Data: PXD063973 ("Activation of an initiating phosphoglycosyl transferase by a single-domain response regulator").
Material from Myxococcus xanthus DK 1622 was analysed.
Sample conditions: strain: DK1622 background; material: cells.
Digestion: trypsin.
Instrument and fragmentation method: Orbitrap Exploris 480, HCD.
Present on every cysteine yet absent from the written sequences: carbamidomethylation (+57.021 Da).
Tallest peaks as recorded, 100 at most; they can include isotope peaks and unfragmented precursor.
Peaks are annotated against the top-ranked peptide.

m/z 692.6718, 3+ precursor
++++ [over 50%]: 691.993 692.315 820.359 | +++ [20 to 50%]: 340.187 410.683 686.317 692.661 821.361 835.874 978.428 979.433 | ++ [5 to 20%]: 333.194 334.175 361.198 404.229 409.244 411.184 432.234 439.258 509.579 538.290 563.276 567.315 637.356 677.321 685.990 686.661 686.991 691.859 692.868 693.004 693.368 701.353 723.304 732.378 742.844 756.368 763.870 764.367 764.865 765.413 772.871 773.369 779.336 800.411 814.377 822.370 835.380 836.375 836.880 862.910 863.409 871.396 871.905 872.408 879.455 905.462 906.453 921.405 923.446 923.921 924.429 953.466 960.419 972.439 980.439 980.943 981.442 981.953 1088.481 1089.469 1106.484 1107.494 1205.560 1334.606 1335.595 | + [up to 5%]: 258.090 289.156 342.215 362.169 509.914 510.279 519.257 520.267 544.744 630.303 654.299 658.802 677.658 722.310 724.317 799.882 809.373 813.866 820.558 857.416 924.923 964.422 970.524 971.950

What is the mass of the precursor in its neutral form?
2074.994 Da, i.e. (m/z − 1.00728) × 3.

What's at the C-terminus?
That is arginine (R).

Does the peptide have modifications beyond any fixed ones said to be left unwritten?
None.

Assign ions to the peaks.
361.198,y2 +WR
432.234,y3 +A
563.276,y4 +M
723.304,y5 +C
820.359,y6 +P
410.683,y6++
921.405,y7 +T
978.428,y8 +G
1106.484,y9 +Q
1205.560,y10 +V
1334.606,y11 +E
772.871,y13++ +PI
953.466,y16++ +YPT
334.175,b3 +GIY
970.524,b9
960.419,y8-H2O
1088.481,y9-H2O
1089.469,y9-NH3
544.744,y9-H2O++
658.802,y11-H2O++
763.870,y13-H2O++
862.910,y15-H2O++
686.661,parent-H2O+++
258.090,PC internal
340.187,PIE internal
362.169,YPT internal
409.244,PTPI internal
439.258,PIEV internal
538.290,PTPIE internal
567.315,PIEVQ internal
637.356,PTPIEV internal
411.184,y6++ iso1
686.991,parent-H2O+++ iso1
764.367,y13-H2O++ iso1
764.865,y13-H2O++ iso2
773.369,y13++ iso1
821.361,y6 iso1
822.370,y6 iso2
863.409,y15-H2O++ iso1
979.433,y8 iso1
980.439,y8 iso2
1107.494,y9 iso1

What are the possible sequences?
1. GIYPTPIEVQGTPCMAWR (secure)

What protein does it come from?
Cyclic nucleotide-binding domain protein (MXAN_6249, Q1CYZ5), residues 359 to 376.

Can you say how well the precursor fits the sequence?
Theoretical m/z 692.6729; mass error -1.6 ppm.

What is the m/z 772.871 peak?
The ion y13++ accounts for m/z 772.871: the last 13 residues (PIEVQGTPCMAWR), charge 2+.

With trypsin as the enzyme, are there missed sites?
No.